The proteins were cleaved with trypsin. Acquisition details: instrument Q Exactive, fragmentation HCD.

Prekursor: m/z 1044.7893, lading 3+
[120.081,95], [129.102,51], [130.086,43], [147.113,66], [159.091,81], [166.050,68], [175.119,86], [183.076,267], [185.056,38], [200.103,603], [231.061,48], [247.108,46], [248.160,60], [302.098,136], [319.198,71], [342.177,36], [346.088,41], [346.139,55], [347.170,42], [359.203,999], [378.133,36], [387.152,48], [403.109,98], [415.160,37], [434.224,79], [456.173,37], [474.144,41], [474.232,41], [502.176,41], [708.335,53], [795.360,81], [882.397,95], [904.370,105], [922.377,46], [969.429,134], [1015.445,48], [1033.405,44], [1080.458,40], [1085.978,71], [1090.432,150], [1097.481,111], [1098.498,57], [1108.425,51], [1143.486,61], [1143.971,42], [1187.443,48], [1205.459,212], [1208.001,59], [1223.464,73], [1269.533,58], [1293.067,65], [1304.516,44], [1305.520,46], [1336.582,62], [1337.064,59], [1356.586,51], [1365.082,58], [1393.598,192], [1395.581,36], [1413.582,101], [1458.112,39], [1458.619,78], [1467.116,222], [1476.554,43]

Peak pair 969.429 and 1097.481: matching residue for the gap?
The spacing of 128.052 matches glutamine (Q), whose residue mass is 128.059.

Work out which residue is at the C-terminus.
R, that is, arginine.

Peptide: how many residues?
Number of residues: 31.

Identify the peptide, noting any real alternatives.
AQFGGSGLEDRPSSGSWGSGDQSSSSFDPSR
Reliability: 99%

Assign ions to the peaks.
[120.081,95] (imm F), [129.102,51] (n/a), [130.086,43] (n/a), [147.113,66] (n/a), [159.091,81] (imm W), [166.050,68] (n/a), [175.119,86] (y1), [183.076,267] (b2-NH3), [185.056,38] (n/a), [200.103,603] (b2), [231.061,48] (n/a), [247.108,46] (n/a), [248.160,60] (n/a), [302.098,136] (n/a), [319.198,71] (n/a), [342.177,36] (y3-NH3), [346.088,41] (n/a), [346.139,55] (n/a), [347.170,42] (b3), [359.203,999] (y3), [378.133,36] (n/a), [387.152,48] (n/a), [403.109,98] (n/a), [415.160,37] (n/a), [434.224,79] (n/a), [456.173,37] (n/a), [474.144,41] (n/a), [474.232,41] (y4), [502.176,41] (n/a), [708.335,53] (y6), [795.360,81] (y7), [882.397,95] (y8), [904.370,105] (n/a), [922.377,46] (n/a), [969.429,134] (y9), [1015.445,48] (n/a), [1033.405,44] (n/a), [1080.458,40] (y10-NH3), [1085.978,71] (y21^2), [1090.432,150] (n/a), [1097.481,111] (y10), [1098.498,57] (n/a), [1108.425,51] (n/a), [1143.486,61] (y22^2), [1143.971,42] (n/a), [1187.443,48] (n/a), [1205.459,212] (n/a), [1208.001,59] (y23^2), [1223.464,73] (n/a), [1269.533,58] (y12), [1293.067,65] (y25^2), [1304.516,44] (n/a), [1305.520,46] (n/a), [1336.582,62] (y26^2), [1337.064,59] (n/a), [1356.586,51] (y13), [1365.082,58] (y27^2), [1393.598,192] (y28^2), [1395.581,36] (y14-H2O), [1413.582,101] (y14), [1458.112,39] (y29-H2O^2), [1458.619,78] (y29-NH3^2), [1467.116,222] (y29^2), [1476.554,43] (n/a)